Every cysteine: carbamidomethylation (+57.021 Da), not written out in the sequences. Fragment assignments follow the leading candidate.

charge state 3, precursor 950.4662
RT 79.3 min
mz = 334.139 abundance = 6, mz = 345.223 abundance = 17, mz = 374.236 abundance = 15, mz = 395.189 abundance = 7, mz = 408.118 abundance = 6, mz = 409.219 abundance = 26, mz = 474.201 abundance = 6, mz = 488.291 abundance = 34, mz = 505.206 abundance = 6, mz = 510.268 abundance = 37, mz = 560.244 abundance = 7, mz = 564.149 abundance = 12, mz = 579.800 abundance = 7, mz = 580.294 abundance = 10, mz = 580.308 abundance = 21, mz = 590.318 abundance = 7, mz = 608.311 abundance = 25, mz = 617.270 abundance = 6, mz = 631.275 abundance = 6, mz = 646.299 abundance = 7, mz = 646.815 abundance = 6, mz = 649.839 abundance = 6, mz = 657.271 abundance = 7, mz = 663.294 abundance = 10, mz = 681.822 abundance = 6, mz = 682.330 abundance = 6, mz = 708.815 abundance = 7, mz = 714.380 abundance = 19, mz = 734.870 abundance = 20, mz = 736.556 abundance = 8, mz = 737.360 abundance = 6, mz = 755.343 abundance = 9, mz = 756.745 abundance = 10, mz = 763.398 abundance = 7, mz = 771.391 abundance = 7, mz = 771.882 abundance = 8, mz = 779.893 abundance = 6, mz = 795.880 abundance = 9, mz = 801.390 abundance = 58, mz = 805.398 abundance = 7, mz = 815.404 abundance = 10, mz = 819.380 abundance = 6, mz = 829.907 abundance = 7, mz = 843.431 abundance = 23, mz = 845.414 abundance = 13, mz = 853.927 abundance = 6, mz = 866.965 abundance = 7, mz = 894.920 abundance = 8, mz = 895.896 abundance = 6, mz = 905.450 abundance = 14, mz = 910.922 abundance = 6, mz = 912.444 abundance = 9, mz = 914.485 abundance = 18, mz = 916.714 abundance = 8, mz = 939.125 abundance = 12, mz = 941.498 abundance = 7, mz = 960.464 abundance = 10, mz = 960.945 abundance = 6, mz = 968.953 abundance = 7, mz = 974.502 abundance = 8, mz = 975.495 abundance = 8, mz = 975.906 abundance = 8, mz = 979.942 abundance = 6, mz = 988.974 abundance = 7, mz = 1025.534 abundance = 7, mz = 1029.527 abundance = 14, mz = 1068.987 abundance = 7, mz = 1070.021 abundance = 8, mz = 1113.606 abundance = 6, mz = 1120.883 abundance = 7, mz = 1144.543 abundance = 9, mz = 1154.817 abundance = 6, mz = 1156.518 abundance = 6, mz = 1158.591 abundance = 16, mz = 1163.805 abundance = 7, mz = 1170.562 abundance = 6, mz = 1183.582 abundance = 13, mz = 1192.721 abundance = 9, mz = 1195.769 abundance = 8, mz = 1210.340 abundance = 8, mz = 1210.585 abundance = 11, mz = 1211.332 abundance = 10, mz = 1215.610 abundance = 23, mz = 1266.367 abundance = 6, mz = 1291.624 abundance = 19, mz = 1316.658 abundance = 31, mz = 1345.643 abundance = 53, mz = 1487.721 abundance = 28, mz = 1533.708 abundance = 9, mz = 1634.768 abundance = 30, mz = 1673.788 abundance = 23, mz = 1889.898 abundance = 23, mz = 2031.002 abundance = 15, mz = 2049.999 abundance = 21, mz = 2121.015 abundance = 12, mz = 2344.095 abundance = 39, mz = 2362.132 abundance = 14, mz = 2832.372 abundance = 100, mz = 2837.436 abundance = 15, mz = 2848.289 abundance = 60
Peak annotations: 409.219 [y3], 510.268 [y4], 801.390 [y6], 914.485 [y7], 1158.591 [y9], 579.800 [y9^2+], 1215.610 [y10], 608.311 [y10^2+], 1316.658 [y11], 1487.721 [y13], 779.893 [y14^2+], 910.922 [y16^2+], 960.464 [y17^2+], 2362.132 [y21], 374.236 [b3], 488.291 [b4], 714.380 [b6], 843.431 [b7], 1029.527 [b9], 1144.543 [b10], 1291.624 [b11], 1533.708 [b14], 1634.768 [b15], 649.839 [y11-H2O^2+], 2344.095 [y21-H2O], 912.444 [b8-H2O], 1345.643 [b12-NH3], 1673.788 [b16-H2O], 2031.002 [b19-H2O], 334.139 [int. DFA], 657.271 [int. PEESVD]
Proposed sequence: ILFNPEESVDFAGNTGPFIQYTYAR, probability 0.99
Modifications: none | Chemical formula: C132H189N31O40 | Monoisotopic mass: 2848.3708 Da | Backbone bonds with an ion: 16 of 24 | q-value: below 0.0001 | From protein: Arginine--tRNA ligase (argS, A5FND6) | Residues: 459-483

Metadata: Sampled organism(s): Flavobacterium johnsoniae. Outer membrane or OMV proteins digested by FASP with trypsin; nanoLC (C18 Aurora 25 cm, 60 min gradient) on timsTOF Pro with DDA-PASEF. Conditions of this sample: medium: CYE medium. Protein cleavage by trypsin. Measured on timsTOF Pro.